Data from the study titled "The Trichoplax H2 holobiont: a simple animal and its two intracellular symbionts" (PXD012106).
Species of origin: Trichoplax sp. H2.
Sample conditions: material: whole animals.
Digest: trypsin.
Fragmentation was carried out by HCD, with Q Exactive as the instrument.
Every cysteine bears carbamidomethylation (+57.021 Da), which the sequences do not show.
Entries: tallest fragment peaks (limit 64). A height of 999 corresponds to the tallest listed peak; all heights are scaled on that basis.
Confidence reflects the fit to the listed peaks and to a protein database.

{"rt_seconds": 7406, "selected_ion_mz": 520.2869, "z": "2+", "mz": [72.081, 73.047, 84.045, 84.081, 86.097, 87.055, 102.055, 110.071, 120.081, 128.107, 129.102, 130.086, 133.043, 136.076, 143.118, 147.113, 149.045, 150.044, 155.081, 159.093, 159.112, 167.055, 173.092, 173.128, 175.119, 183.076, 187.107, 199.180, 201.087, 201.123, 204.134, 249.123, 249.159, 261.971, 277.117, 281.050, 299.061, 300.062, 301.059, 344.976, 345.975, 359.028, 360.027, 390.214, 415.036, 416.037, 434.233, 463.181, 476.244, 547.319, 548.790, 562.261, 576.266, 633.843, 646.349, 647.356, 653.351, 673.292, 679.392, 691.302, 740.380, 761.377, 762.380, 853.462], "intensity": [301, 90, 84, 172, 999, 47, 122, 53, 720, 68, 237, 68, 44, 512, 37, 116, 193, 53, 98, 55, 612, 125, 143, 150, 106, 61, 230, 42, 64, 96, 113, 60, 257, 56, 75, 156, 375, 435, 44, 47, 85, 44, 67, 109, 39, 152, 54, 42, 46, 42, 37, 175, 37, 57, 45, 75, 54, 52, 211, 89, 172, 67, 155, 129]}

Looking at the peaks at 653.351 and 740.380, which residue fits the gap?
Here the gap is 87.029, a match for serine (S) with its residue mass of 87.032.

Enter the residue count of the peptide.
Residues: 9.

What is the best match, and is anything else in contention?
SVISYETIK (high)

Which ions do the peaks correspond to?
72.081 immonium V, 84.045 immonium E-H2O, 84.081 immonium K-NH3, 86.097 immonium L/I, 102.055 immonium E, 129.102 y(1)-H2O, 130.086 y(1)-NH3, 136.076 immonium Y, 147.113 y(1), 159.112 a(2), 187.107 b(2), 653.351 y(5), 740.380 y(6), 853.462 y(7)

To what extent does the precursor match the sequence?
Calc. m/z 520.2871, error -0.5 ppm.